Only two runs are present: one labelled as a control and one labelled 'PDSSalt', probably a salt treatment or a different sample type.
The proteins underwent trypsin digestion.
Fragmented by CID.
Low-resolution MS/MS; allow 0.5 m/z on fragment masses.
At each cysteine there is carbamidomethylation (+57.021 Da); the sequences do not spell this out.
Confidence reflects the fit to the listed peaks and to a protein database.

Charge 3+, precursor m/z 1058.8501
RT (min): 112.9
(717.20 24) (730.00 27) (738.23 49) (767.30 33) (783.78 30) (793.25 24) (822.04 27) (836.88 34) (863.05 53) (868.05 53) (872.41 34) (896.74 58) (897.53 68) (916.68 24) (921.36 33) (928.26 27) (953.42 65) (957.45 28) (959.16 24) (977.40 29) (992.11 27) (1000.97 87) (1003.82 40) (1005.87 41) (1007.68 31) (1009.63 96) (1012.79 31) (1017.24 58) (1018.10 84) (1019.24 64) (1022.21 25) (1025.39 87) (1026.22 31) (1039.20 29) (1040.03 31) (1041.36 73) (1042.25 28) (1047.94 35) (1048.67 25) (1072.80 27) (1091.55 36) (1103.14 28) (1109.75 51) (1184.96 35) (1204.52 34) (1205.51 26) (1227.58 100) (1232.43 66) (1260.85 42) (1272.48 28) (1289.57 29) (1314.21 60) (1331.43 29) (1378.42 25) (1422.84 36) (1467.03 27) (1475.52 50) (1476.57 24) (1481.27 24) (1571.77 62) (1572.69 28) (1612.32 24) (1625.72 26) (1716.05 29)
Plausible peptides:
#1 ESLAEAVSAVISILGMQPCEGTDVVQNNSR, 90%
Modifications: only the fixed ones; Precursor mass error: -1.5 ppm; Bonds covered: 9 of 29; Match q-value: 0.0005; Observed mass: 3173.528 Da
Annotation: 1009.63 is y18^2, 953.42 is y17^2, 1571.77 is b16, 896.74 is y16^2, 868.05 is y15^2, 1109.75 is y20^2, 1475.52 is y13, 1572.69 is b16 13C, 957.45 is b10, 1378.42 is y12, 717.20 is y6, 1476.57 is y13 13C